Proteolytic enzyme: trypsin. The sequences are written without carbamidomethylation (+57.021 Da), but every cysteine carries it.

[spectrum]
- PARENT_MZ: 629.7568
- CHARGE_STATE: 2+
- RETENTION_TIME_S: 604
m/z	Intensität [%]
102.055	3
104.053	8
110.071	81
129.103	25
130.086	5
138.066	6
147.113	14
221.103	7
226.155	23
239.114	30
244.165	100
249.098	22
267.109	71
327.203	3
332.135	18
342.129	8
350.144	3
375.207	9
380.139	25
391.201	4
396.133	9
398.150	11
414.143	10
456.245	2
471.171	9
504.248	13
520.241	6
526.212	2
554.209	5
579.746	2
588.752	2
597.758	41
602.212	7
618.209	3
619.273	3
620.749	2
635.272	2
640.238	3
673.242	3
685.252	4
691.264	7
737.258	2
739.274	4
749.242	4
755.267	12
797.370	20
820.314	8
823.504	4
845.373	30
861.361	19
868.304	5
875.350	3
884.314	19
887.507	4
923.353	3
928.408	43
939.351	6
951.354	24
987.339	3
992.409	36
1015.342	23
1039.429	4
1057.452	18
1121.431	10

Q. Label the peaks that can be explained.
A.
- 102.055: immonium E
- 104.053: immonium M
- 110.071: immonium H
- 129.103: y1-H2O
- 130.086: y1-NH3
- 147.113: y1
- 226.155: y2-H2O
- 239.114: a2
- 244.165: y2
- 249.098: b2-H2O
- 267.109: b2
- 342.129: internal PED
- 350.144: b3-CH4SO
- 375.207: y3
- 396.133: b3-H2O
- 414.143: b3
- 471.171: internal PEDE
- 504.248: y4
- 597.758: parent-CH4SO²⁺
- 602.212: internal PEDEM
- 619.273: y5
- 620.749: parent-H2O²⁺
- 640.238: b5
- 691.264: b6-CH4SO
- 737.258: b6-H2O
- 755.267: b6
- 820.314: b7-CH4SO
- 845.373: y7
- 884.314: b7
- 928.408: y8-CH4SO
- 951.354: b8-CH4SO
- 992.409: y8
- 1015.342: b8
- 1057.452: y9-CH4SO
- 1121.431: y9

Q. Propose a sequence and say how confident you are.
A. HEM[Oxidation]PEDEMPK
Conf.: almost certain, 99%

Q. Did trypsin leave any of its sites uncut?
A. No, none.

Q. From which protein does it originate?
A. Glutamate decarboxylase (SMACR_12755, A0A8S8ZNC3), residues 56 to 65.